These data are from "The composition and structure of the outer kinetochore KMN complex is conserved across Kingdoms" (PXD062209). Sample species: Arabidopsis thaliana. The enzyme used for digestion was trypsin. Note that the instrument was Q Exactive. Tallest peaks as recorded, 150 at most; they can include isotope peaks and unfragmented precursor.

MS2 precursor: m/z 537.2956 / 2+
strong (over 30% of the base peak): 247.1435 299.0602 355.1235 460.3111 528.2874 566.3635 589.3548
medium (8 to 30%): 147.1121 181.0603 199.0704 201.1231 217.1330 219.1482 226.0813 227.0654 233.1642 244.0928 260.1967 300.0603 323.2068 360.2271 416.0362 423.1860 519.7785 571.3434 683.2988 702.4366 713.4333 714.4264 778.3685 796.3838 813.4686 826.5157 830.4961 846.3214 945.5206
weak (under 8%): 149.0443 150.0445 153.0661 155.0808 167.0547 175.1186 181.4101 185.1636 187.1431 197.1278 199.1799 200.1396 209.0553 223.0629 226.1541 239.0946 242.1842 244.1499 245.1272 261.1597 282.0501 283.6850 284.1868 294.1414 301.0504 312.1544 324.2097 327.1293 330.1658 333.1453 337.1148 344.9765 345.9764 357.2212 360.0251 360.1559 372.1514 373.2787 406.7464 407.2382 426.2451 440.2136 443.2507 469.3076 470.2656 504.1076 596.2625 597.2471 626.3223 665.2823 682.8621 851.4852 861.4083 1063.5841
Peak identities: 147.1121 -> y1 | 260.1967 -> y2 | 373.2787 -> y3 | 460.3111 -> y4 | 589.3548 -> y5 | 702.4366 -> y6 | 830.4961 -> y7 | 945.5206 -> y8 | 244.0928 -> b2 | 372.1514 -> b3 | 242.1842 -> y2-H2O | 571.3434 -> y5-H2O | 813.4686 -> y7-NH3 | 406.7464 -> y7-H2O^2 | 407.2382 -> y7-NH3^2 | 226.0813 -> b2-H2O | 227.0654 -> b2-NH3 | 355.1235 -> b3-NH3 | 596.2625 -> b5-H2O | 597.2471 -> b5-NH3 | 683.2988 -> b6-H2O | 796.3838 -> b7-H2O | 528.2874 -> precursor-H2O^2 | 201.1231 -> SL internal | 312.1544 -> LES-H2O internal | 330.1658 -> LES internal | 443.2507 -> LESL internal
Top candidate: QDQLESLLK - secure
PTMs: none; Mass error: +0.2 ppm; Matched intensity: 46%; Bonds covered: 8 of 8; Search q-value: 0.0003; Observed mass: 1072.577 Da